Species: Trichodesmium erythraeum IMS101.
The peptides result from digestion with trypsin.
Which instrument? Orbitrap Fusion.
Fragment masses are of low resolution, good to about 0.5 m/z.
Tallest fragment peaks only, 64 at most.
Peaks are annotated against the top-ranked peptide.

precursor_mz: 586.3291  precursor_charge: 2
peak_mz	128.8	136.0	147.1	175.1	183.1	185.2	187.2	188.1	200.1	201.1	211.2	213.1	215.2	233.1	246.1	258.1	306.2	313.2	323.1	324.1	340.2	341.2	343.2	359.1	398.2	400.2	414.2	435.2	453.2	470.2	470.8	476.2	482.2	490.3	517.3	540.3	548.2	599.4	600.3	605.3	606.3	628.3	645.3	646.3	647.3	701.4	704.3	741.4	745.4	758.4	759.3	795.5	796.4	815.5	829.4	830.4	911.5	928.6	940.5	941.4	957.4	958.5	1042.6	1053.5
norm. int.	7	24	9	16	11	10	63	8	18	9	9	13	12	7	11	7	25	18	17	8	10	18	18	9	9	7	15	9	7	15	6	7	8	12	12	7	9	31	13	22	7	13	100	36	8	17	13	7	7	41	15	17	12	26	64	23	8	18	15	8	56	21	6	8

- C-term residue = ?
  R, that is, arginine.

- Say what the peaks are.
  y1 +R at 175.1, y2 +M at 306.2, y3 +E at 435.2, y4 +I at 548.2, y5 +P at 645.3, y5 2+ at 323.1, y6 +L at 758.4, y7 +A at 829.4, y8 +Q at 957.4, b2 +TI at 215.2, b3 +Q at 343.2, b4 +A at 414.2, y5-NH3 at 628.3, y6-NH3 at 741.4, y8-NH3 at 940.5, y9-NH3 at 1053.5, a2 at 187.2, y5 13C at 646.3, y6 13C at 759.3, y7 13C at 830.4, y8-NH3 13C at 941.4, y8 13C at 958.5

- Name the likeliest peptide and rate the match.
  TIQALPIEMR
Confidence: very strong, 99%

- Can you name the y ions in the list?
  y1, y2, y3, y4, y5, y6, y7 and y8.